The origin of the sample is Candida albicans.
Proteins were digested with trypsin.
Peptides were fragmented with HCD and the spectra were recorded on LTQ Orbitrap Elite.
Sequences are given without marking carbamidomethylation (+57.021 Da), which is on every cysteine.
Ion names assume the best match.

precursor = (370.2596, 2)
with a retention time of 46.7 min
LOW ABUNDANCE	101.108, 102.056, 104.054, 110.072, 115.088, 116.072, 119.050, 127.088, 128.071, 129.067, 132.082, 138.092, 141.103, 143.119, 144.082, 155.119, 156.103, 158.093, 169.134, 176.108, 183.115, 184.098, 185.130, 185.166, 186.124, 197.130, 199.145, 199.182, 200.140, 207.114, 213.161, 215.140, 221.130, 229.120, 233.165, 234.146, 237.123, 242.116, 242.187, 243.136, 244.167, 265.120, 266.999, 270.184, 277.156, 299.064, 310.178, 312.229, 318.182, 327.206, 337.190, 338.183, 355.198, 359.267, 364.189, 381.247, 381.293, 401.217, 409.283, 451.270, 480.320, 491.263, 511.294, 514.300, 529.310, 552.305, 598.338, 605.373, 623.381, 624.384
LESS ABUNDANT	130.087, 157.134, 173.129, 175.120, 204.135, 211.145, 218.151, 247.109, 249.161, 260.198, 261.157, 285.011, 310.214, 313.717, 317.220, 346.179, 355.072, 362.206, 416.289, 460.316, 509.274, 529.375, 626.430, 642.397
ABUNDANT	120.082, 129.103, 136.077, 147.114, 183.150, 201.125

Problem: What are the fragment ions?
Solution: 201.125 [y2-NH3], 147.114 [y1], 129.103 [y1-H2O], 183.150 [a2], 130.087 [y1-NH3], 211.145 [b2], 313.717 [y6++], 416.289 [y4], 218.151 [y2], 310.214 [int. PIV], 317.220 [y3], 529.375 [y5], 626.430 [y6], 409.283 [int. PIVV], 200.140 [y2-H2O], 101.108 [Imm-K], 480.320 [int. PIVVA], 312.229 [int. IVV], 270.184 [int. VVA]

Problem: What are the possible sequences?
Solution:
1. IPIVVAK [secure, 99%]

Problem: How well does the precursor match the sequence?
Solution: The theoretical value, m/z 370.2575, yields a relative error of +5.8 ppm.

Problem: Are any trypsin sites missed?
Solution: The peptide contains none.